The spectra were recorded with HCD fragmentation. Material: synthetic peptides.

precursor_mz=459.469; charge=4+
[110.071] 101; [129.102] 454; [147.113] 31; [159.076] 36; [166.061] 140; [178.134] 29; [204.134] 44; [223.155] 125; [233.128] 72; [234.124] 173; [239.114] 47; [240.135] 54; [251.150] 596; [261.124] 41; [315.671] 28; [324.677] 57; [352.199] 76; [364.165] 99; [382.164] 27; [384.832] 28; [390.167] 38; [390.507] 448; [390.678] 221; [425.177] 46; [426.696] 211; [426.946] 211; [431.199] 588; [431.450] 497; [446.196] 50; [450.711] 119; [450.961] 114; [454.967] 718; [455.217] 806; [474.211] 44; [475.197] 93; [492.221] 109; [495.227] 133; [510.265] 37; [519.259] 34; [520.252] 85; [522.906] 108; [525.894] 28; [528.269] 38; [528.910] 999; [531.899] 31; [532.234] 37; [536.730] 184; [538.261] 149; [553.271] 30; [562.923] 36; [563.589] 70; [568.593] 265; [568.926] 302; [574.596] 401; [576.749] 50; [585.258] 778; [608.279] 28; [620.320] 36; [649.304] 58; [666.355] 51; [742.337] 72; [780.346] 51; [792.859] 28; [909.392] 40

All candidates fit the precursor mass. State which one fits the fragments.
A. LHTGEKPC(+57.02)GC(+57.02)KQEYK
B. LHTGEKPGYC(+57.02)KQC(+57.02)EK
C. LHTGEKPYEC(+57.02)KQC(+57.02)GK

The peptide is LHTGEKPYEC(+57.02)KQC(+57.02)GK (C).

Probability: 99%
Assignments:
- 110.071: H immonium
- 129.102: y1-18
- 147.113: y1
- 159.076: internal TG
- 204.134: y2
- 223.155: a2
- 233.128: internal PY-28
- 239.114: internal HT
- 251.150: b2
- 261.124: internal PY
- 324.677: b6-18^2
- 352.199: b3
- 364.165: y3
- 382.164: y6-17^2
- 390.167: internal PYE
- 390.507: y9^3
- 390.678: y6^2
- 425.177: internal HTGE
- 431.199: y14^4
- 431.450: y14^4 isotope
- 446.196: y7-18^2
- 454.967: precursor-18^4
- 455.217: precursor-17^4
- 474.211: y4-18
- 475.197: y4-17
- 492.221: y4
- 495.227: y12^3
- 510.265: a5
- 519.259: b9-18^2
- 520.252: b5-18
- 528.910: y13^3
- 536.730: y8^2
- 538.261: b5
- 563.589: b14^3
- 574.596: y14^3
- 576.749: y9-17^2
- 585.258: y9^2
- 608.279: b10^2
- 620.320: y5
- 649.304: y10^2
- 666.355: b6
- 742.337: y12^2
- 780.346: y6
- 792.859: y13^2
- 909.392: y7